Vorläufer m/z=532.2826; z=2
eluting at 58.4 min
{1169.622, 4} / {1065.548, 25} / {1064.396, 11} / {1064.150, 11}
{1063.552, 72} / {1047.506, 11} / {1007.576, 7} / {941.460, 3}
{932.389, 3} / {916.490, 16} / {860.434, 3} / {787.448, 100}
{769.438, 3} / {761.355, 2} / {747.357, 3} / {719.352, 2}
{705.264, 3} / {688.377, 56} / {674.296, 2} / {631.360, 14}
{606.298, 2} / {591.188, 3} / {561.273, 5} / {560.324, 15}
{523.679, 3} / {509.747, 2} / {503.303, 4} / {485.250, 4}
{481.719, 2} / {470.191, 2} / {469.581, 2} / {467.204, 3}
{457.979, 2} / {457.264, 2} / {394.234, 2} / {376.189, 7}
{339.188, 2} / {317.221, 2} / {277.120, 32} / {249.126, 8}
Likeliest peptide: FEVGAGWIGK
Conf.: confident, 99%
Mods: none | Elemental formula: C51H74N12O13 | Precursor mass error: +0.8 ppm | Matched intensity: 75% | Bond coverage: 8 of 9 | Organism: Homo sapiens | Precursor neutral mass: 1062.551 Da
Fragment assignments: 249.126 is a2 | 277.120 is b2 | 317.221 is y3 | 376.189 is b3 | 394.234 is y8²⁺ | 503.303 is y4 | 560.324 is y5 | 561.273 is b6 | 631.360 is y6 | 688.377 is y7 | 719.352 is a7 | 747.357 is b7 | 787.448 is y8 | 860.434 is b8 | 916.490 is y9 | 1063.552 is precursor

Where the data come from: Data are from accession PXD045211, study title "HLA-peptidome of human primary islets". The sample comes from Homo sapiens. Sample conditions: material: pancreatic islets; clinical group: non-diabetic donor; treatment: none (untreated); extract: HLA class I-bound peptides (W6/32 immunoprecipitation). The analysis was done without digesting the sample with a protease. Tandem mass spectra were obtained on timsTOF SCP.